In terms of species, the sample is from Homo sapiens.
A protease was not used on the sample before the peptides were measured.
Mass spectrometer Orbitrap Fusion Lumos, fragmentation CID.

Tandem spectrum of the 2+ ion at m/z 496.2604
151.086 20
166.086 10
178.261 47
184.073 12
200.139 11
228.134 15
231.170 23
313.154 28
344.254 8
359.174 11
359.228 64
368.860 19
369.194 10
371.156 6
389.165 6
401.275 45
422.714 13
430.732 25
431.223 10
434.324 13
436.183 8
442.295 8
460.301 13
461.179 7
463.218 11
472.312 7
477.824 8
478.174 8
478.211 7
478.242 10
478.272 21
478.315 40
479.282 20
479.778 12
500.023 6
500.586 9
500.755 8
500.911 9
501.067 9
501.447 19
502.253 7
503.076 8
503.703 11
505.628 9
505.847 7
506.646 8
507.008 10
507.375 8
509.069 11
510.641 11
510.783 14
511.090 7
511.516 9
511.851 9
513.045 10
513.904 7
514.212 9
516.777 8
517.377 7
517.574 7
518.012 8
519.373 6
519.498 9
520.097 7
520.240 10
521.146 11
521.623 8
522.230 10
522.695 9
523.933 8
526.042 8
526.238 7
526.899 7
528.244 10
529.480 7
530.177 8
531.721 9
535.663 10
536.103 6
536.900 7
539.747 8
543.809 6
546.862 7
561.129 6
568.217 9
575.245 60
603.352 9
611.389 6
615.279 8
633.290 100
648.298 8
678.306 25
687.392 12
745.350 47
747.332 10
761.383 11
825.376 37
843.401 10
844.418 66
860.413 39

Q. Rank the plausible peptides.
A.
- SATELMNIL (confidence 0.95)

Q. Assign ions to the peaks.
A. 633.290 (b6), 359.228 (y3), 860.413 (b8), 747.332 (b7), 603.352 (y5), 615.279 (b6-H2O), 502.253 (b5), 371.156 (b4-H2O), 389.165 (b4)

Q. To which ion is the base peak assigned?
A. m/z 633.290 is labelled b6, which refers to the first 6 residues (SATELM), charge 1+.